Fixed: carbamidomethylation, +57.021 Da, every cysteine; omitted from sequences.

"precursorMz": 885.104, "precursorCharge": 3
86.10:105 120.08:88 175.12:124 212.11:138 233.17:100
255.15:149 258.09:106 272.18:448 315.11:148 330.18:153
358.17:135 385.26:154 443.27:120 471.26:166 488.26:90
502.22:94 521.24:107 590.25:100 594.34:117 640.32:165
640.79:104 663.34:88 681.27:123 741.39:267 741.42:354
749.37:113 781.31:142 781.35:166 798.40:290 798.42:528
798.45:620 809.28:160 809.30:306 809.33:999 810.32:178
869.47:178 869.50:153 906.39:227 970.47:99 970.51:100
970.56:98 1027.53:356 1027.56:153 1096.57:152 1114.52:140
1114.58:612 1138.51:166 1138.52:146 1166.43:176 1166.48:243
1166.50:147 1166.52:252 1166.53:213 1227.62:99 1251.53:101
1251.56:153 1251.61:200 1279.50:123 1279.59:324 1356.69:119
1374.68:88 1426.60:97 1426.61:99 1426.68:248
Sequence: RGCFCQPPYIFLSGTAGPCVLPR
Confidence in the match: firm, 99%
Lower-ranked matches: none found
Mods: only the fixed ones
Calculated mass: 2652.2763 Da
Matched intensity: 53%
Bonds covered: 17 of 22
Precursor neutral mass: 2652.290 Da
Residues the ladder does not order: R1-F4, P18-V20
Peak labels: 86.10 L/I immonium, 120.08 F immonium, 175.12 y1, 255.15 y2-NH3, 258.09 PC internal, 272.18 y2, 315.11 GPC internal, 385.26 y3, 471.26 PPYI internal, 502.22 b8²⁺, 521.24 b4, 640.32 b10²⁺, 681.27 b5, 741.42 y6, 798.42 y7, 809.33 b6, 869.47 y8, 906.39 b7, 970.51 y9, 1027.53 y10, 1096.57 y11-H2O, 1114.58 y11, 1138.51 a9, 1166.48 b9, 1227.62 y12, 1279.59 b10, 1356.69 y13-H2O, 1374.68 y13, 1426.61 b11

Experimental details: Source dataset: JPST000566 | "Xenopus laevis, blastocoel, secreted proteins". The sample comes from Xenopus laevis. Digestion was done with trypsin.